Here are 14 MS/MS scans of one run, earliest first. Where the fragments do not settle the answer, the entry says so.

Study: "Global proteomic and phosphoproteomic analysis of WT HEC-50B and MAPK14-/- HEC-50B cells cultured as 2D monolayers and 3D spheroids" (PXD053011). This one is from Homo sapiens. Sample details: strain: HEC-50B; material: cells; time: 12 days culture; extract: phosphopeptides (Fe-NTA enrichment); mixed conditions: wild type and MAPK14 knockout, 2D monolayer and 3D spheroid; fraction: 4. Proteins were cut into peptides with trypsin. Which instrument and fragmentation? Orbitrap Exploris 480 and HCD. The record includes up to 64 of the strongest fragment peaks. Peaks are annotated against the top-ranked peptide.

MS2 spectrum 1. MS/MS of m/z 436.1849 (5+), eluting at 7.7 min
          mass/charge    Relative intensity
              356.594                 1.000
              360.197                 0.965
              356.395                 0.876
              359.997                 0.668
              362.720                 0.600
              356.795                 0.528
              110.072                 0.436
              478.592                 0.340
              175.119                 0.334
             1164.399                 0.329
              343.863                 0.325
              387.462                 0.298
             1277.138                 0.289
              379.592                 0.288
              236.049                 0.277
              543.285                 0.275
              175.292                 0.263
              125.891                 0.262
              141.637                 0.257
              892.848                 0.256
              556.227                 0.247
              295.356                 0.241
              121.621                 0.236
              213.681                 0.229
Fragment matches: -
Top candidate: not identified

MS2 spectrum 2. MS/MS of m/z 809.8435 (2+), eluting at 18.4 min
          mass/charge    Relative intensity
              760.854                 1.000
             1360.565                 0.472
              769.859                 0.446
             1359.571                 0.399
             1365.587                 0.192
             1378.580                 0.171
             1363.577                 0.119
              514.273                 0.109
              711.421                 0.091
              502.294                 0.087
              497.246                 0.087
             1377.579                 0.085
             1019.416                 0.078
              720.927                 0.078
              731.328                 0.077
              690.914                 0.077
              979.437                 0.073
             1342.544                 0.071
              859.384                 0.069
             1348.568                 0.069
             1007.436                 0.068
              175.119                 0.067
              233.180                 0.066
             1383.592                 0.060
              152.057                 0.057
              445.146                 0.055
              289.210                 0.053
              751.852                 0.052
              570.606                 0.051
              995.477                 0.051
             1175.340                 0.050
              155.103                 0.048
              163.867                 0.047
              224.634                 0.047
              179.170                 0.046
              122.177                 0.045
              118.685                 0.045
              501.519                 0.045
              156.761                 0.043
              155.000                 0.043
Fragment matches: 760.854: prec-H3PO4++, 514.273: y4, 502.294: b3-H3PO4, 497.246: y4-NH3, 1019.416: y8, 731.328: y6, 859.384: y7, 1007.436: b7-H3PO4, 175.119: y1
Top candidate: [TMTpro]-GAS[Phospho]C[Carbamidomethyl]QGC[Carbamidomethyl]PNQR
Posterior probability: 90%
Bonds covered: 5 of 10
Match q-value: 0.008

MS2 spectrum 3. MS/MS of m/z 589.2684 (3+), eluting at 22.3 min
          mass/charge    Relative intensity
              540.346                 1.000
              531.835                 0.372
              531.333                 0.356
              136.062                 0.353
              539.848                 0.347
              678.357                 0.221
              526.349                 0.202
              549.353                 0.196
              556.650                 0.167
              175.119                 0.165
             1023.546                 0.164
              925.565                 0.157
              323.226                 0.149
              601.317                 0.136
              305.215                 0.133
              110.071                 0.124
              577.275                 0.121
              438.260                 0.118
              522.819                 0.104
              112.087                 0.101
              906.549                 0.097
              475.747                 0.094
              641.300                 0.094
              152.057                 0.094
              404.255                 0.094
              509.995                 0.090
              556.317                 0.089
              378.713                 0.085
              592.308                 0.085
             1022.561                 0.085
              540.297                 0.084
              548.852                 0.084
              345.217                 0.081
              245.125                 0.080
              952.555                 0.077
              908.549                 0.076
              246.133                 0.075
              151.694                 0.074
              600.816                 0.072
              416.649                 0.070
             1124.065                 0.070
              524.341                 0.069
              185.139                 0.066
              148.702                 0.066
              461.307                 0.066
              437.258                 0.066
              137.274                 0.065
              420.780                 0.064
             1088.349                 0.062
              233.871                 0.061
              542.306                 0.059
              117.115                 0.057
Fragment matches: -
Top candidate: not identified

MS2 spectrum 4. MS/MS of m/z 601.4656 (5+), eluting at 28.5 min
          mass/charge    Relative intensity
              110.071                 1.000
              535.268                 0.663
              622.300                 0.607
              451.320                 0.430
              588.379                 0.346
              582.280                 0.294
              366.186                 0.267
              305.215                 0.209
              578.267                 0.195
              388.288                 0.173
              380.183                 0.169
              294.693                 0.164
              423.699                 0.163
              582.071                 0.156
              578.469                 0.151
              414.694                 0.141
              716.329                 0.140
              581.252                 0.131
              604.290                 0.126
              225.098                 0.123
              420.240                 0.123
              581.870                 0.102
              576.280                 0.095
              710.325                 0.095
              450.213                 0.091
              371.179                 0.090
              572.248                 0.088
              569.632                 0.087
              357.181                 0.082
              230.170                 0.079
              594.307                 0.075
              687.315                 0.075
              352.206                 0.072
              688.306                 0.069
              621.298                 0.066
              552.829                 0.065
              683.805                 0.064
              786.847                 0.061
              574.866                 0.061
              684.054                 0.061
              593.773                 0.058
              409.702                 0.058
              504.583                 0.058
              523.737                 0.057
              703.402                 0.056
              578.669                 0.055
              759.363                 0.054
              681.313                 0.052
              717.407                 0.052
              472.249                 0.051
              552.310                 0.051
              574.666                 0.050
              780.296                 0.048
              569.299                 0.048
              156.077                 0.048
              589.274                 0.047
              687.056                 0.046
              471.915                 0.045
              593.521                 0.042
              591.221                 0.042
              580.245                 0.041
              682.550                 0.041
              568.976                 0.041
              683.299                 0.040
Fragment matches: -
Top candidate: no reliable match

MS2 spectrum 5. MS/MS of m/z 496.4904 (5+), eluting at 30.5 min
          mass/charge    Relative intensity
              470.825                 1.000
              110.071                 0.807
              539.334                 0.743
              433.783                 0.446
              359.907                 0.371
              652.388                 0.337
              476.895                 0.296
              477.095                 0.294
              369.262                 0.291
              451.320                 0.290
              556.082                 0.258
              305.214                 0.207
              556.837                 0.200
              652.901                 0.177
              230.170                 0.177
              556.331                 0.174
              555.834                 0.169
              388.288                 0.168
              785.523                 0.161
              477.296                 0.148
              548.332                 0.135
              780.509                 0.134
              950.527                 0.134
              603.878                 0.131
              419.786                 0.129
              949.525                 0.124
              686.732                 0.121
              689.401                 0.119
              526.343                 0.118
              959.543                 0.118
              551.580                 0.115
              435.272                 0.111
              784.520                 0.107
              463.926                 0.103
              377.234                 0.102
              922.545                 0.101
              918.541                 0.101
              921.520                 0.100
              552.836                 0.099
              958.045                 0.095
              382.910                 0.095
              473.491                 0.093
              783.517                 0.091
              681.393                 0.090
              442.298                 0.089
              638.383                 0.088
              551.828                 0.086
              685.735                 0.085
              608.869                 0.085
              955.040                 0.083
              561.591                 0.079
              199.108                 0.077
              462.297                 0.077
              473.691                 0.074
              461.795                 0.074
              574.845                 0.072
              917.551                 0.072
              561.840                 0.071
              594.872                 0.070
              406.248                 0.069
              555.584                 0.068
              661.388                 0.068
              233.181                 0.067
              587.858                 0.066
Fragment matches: 470.825: y3++, 110.071: imm H, 539.334: b4-H3PO4++, 433.783: b2++, 359.907: y4+++, 476.895: prec-H3PO4^5, 477.095: prec-H3PO4^5 isotope, 369.262: b1++, 451.320: y1, 305.214: whole tag, 477.296: prec-H3PO4^5 2nd isotope, 603.878: y5++, 435.272: y6+++, 594.872: y5-H2O++, 587.858: b5-H3PO4++
Top candidate: [TMTpro]-K[TMTpro]EQT[Phospho]PEHGK[TMTpro]K[TMTpro]
Posterior probability: 90%
Bonds covered: 7 of 9
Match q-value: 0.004

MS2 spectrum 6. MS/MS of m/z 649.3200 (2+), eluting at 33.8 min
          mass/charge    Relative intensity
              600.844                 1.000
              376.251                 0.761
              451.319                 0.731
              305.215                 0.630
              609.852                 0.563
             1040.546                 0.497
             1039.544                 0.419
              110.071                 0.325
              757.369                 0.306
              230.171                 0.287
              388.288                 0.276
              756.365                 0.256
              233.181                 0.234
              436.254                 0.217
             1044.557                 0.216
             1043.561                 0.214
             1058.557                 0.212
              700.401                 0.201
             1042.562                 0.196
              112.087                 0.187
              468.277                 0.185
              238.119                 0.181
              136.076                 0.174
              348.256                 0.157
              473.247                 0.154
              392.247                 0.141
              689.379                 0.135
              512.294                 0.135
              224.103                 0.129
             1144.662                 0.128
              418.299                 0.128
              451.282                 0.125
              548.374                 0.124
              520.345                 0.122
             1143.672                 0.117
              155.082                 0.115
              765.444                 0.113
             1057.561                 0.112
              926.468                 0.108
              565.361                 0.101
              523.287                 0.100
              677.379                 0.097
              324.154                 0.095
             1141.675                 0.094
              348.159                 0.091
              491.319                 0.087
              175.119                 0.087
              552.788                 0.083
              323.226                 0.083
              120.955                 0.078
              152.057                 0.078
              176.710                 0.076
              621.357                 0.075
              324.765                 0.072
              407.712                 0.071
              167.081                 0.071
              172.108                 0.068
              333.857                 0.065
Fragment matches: -
Top candidate: unidentified

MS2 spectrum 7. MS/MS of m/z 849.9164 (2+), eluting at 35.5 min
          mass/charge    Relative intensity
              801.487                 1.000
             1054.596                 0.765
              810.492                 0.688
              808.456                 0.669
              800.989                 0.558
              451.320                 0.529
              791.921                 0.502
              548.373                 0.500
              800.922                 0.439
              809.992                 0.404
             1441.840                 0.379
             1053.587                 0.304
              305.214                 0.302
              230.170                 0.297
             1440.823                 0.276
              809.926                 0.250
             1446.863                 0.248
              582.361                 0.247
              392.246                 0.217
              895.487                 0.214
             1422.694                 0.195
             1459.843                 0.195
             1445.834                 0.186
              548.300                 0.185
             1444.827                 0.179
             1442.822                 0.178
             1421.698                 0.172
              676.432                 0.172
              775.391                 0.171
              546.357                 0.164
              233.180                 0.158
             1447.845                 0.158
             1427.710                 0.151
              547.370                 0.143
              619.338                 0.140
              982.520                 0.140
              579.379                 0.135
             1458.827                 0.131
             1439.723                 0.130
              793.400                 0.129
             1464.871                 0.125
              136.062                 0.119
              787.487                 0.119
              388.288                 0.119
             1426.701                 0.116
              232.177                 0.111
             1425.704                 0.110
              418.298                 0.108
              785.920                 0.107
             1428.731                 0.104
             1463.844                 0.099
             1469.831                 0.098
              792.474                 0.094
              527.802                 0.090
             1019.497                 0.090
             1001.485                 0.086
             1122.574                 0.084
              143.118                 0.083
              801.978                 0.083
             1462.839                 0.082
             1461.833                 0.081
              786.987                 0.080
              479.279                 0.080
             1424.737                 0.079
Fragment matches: 808.456: y4, 451.320: y1, 800.922: prec-H3PO4++, 305.214: whole tag, 582.361: y2, 392.246: b1, 895.487: y5, 548.300: b3-H3PO4, 619.338: b4-H3PO4, 982.520: y6, 793.400: b6-H3PO4, 1019.497: b8-H3PO4, 1122.574: y8-H3PO4, 479.279: b2
Top candidate: [TMTpro]-SSS[Phospho]ASSPEMK[TMTpro]
Posterior probability: 98%
Bonds covered: 7 of 9

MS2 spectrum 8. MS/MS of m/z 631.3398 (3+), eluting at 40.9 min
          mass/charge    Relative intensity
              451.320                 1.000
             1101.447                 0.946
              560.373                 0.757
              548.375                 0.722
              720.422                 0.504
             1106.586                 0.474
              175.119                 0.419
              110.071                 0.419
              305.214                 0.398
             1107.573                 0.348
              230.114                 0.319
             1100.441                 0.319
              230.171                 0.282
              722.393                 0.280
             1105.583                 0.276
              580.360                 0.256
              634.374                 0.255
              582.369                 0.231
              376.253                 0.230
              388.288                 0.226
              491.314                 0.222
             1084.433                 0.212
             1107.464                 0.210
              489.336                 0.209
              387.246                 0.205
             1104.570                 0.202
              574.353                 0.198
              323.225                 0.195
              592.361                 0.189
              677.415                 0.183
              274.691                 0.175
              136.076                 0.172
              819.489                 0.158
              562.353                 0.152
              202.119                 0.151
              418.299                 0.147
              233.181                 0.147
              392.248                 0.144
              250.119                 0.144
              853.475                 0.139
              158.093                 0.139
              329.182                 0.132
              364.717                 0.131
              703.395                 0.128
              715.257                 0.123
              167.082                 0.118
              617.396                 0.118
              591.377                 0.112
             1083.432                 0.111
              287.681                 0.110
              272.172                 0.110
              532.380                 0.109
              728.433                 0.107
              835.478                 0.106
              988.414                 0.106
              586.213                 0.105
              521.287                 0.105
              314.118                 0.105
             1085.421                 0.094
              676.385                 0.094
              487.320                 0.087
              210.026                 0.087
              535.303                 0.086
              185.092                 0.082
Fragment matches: 451.320: y1, 560.373: b3, 305.214: whole tag, 489.336: b2, 418.299: b1, 617.396: b4, 532.380: a3
Top candidate: [TMTpro]-IAAGAGDGTLET[Phospho]K[TMTpro]
Posterior probability: 35%
Other possibilities: [TMTpro]-IAAGAGDGT[Phospho]LETK[TMTpro], 15%
Localization is not certain.

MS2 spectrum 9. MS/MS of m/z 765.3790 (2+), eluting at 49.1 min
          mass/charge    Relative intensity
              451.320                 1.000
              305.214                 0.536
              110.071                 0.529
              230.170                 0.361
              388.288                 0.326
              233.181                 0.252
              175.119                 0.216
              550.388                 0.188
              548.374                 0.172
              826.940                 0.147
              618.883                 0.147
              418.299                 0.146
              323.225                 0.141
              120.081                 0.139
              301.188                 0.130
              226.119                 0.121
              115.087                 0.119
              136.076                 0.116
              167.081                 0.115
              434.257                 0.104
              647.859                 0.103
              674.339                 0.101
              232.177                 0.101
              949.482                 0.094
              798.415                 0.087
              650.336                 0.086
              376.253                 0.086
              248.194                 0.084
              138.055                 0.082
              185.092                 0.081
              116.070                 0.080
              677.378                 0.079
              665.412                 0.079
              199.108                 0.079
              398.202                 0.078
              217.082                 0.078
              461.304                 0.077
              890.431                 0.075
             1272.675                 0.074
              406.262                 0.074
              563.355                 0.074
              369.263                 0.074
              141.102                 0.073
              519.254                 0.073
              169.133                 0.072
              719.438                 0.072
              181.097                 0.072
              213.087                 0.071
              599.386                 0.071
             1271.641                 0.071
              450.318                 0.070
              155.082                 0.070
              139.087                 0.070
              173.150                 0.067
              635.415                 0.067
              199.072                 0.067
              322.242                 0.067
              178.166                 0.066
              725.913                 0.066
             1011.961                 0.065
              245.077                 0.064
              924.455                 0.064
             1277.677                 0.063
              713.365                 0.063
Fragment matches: -
Top candidate: unassigned

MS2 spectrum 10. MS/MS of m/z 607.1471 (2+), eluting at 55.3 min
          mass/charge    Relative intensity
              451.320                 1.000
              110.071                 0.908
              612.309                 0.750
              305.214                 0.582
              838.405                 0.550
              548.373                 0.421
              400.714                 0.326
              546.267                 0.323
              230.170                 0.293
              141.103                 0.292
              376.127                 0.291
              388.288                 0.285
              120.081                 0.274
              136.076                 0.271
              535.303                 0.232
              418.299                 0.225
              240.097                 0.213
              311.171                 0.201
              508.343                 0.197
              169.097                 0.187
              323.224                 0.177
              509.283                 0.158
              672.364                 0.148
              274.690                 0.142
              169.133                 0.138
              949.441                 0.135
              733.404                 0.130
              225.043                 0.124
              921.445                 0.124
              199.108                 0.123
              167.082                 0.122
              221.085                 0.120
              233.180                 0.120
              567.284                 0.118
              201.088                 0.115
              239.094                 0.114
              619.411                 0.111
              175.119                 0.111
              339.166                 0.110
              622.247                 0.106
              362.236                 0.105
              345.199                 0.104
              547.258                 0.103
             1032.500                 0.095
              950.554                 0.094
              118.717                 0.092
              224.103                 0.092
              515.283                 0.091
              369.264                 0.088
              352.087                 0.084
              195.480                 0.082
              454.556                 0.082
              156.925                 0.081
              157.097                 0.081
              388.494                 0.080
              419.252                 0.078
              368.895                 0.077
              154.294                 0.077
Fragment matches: -
Top candidate: no reliable match

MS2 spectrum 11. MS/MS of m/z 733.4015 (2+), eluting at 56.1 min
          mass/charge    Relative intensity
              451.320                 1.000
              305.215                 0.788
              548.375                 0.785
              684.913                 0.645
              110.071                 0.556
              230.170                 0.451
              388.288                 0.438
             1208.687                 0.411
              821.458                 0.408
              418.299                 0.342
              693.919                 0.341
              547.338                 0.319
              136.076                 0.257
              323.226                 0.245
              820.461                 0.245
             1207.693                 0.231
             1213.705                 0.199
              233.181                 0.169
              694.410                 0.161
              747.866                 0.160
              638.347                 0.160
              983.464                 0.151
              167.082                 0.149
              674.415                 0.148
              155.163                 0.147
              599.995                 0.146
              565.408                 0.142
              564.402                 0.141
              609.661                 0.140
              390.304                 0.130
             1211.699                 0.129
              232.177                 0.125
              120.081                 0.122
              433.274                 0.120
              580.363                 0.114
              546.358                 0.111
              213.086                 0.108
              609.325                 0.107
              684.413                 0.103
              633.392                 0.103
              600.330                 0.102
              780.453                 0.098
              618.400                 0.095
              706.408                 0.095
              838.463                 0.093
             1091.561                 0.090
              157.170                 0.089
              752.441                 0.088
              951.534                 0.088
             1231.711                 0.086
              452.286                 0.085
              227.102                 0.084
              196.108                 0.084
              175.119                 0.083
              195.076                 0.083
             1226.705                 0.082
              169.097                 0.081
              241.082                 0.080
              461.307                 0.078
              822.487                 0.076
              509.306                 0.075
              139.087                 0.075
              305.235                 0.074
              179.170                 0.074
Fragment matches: 451.320: y1, 305.215: whole tag, 548.375: y2, 418.299: b1, 547.338: b2, 694.410: b3, 674.415: y4-H3PO4, 390.304: a1, 120.081: imm F, 684.413: prec-H3PO4++
Top candidate: [TMTpro]-LEFGS[Phospho]PK[TMTpro]
Posterior probability: 50%

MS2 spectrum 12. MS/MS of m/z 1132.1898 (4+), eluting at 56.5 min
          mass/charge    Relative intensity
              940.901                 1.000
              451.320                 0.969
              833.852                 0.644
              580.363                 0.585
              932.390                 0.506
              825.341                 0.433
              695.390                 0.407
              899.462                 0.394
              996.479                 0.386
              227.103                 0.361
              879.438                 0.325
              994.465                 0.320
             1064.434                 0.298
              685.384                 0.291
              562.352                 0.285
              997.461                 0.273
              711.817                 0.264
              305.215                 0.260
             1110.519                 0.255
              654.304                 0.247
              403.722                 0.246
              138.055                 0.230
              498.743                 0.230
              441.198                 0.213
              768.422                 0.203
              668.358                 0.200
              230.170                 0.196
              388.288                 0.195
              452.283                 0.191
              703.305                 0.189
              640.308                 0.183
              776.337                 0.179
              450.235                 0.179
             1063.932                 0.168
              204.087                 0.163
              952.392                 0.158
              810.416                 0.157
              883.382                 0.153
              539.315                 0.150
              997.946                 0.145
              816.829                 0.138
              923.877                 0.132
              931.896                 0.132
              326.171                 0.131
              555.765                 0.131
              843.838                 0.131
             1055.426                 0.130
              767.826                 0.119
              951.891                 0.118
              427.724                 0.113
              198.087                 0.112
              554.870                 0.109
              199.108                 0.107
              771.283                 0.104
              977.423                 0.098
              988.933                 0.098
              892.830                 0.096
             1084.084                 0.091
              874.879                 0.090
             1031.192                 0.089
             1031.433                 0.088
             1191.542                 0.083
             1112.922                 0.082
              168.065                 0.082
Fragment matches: -
Top candidate: no peptide assigned

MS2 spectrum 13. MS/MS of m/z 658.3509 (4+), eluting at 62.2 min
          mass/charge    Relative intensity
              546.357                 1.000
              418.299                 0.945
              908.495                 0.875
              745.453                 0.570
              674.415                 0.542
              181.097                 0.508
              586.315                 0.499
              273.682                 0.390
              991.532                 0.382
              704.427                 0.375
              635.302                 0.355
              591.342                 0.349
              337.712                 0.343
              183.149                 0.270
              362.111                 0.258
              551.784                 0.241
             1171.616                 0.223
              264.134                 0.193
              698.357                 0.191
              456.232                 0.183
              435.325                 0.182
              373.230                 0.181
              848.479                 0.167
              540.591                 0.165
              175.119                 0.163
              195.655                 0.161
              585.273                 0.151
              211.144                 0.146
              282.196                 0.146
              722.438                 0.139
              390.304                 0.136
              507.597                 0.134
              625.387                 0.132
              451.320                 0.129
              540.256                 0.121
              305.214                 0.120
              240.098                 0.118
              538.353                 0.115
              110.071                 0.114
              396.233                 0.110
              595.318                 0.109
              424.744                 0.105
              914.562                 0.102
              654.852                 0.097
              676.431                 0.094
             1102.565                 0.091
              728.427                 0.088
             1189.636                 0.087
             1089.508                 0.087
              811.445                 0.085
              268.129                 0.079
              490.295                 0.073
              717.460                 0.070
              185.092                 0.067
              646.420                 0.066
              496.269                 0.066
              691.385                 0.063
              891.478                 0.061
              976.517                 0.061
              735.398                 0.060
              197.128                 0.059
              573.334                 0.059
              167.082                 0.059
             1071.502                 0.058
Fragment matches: -
Top candidate: unidentified

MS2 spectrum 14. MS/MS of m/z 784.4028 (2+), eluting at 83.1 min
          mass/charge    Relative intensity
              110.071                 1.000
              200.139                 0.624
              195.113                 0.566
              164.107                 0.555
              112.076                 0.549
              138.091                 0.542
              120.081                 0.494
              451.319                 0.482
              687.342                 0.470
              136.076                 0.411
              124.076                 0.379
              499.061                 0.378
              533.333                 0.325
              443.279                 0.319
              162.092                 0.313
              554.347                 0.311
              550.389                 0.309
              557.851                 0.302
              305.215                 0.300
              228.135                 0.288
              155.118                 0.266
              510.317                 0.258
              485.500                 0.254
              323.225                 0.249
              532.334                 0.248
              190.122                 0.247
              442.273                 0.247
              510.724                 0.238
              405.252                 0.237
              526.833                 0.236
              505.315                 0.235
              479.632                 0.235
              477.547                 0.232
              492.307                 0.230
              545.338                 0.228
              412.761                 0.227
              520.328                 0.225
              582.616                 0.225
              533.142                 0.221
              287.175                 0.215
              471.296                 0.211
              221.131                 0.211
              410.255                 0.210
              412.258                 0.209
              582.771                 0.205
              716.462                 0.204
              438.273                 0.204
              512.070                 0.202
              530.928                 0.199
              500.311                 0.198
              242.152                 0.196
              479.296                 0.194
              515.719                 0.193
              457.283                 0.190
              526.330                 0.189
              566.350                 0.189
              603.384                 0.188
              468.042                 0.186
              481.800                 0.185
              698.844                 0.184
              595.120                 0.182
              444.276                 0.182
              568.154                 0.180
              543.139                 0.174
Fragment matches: -
Top candidate: no peptide assigned